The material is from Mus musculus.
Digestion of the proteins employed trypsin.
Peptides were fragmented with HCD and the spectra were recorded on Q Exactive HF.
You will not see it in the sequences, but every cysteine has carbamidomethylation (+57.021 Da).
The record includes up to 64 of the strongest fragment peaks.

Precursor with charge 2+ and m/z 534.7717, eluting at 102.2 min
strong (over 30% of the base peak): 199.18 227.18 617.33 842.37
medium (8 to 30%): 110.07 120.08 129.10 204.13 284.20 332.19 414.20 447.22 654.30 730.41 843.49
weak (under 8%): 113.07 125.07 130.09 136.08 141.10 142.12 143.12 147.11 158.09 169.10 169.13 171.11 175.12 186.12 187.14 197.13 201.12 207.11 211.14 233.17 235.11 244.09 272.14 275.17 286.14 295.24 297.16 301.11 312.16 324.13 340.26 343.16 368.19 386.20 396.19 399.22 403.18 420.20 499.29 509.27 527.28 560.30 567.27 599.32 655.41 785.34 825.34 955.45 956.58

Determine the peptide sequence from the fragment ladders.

The neutral mass is 1067.529 Da for the 2+ precursor at m/z 534.7717.

The y series is read from the C-terminus and starts from water plus a proton (19.018):
y1 175.12: +156.10 = R
y3 420.20: +245.08 = a gap that may be M + N (this step gives no order)
y4 567.27: +147.07 = F
y5 654.30: +87.03 = S
y6 785.34: +131.04 = M
y7 842.37: +57.03 = G
y8 955.45: +113.08 = L/I
The gap from the last y ion to the whole peptide (MH+) is 113.09, which corresponds to L/I

b series, read from the N-terminus, starting from a proton (1.007):
b2 227.18: +226.17 = a gap consistent with L/I + L/I
b3 284.20: +57.02 = G

These steps get as far as LLGMSF{245.08}R, leaving the gaps open. Mass does not tell L from I, so L stands for either.

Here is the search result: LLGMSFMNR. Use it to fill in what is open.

MN weighs 245.083, for the gap of 245.08.
Calculated mass 1067.526 Da; observed 1067.529 Da.

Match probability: 99%
Peaks accounted for:
120.08  Imm-F
143.12  int. LG-CO
158.09  y1-NH3
171.11  int. LG
175.12  y1
199.18  a2
207.11  int. SF-CO
227.18  b2
235.11  int. SF
272.14  y2-NH3
284.20  b3
403.18  y3-NH3
420.20  y3
567.27  y4
654.30  y5
785.34  y6
825.34  y7-NH3
842.37  y7
955.45  y8